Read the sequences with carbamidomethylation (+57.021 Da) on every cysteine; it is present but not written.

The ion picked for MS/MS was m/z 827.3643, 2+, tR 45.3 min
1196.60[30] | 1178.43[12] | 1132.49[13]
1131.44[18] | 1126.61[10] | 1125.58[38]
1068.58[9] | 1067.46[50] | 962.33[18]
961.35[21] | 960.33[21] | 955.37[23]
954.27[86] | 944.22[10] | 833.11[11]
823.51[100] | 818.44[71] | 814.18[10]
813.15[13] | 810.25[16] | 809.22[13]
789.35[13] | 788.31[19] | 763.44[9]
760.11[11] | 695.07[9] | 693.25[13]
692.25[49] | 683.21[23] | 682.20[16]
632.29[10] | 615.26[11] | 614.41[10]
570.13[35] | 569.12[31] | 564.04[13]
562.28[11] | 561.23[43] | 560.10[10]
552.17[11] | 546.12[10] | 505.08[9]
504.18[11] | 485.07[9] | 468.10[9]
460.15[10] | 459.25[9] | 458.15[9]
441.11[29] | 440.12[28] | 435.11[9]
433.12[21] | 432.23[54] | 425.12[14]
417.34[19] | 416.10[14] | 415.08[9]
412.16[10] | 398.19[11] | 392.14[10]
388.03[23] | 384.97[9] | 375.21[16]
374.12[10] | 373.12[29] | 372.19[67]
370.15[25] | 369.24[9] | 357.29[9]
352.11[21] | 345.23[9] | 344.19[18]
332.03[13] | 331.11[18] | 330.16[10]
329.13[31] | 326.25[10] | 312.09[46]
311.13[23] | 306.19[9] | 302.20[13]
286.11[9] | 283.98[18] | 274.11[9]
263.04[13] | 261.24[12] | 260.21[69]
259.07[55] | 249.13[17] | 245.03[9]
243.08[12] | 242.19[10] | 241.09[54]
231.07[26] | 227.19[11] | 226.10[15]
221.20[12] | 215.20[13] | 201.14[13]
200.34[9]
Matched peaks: 260.21 y2, 375.21 y3, 432.23 y4, 561.23 y5, 692.25 y6, 823.51 y7, 412.16 y7++, 954.27 y8, 1067.46 y9, 1196.60 y10, 763.44 y13++, 329.13 b3, 458.15 b4, 311.13 b3-H2O, 312.09 b3-NH3, 440.12 b4-H2O, 441.11 b4-NH3, 569.12 b5-H2O, 570.13 b5-NH3, 682.20 b6-H2O, 683.21 b6-NH3, 818.44 precursor-H2O++, 433.12 y4 iso1, 562.28 y5 iso1, 693.25 y6 iso1, 955.37 y8 iso1, 1068.58 y9 iso1
Sequence: QAEEELMMMEGDLK (very strong, 99%)
Modifications: none | Elemental formula: C67H112N16O26S3 | Precursor error: +2.7 ppm | Bond coverage: 11 of 13 | Source protein: Uncharacterized protein YaaN (yaaN, P37535) | Protein's organism: Bacillus subtilis | Observed mass: 1652.714 Da

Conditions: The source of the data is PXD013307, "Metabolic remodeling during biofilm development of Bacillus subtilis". Sample from Bacillus subtilis subsp. subtilis NCIB 3610 = ATCC 6051 = DSM 10. The digest was prepared with trypsin. Fragmentation type: HCD. Fragment tolerance: 0.5 m/z.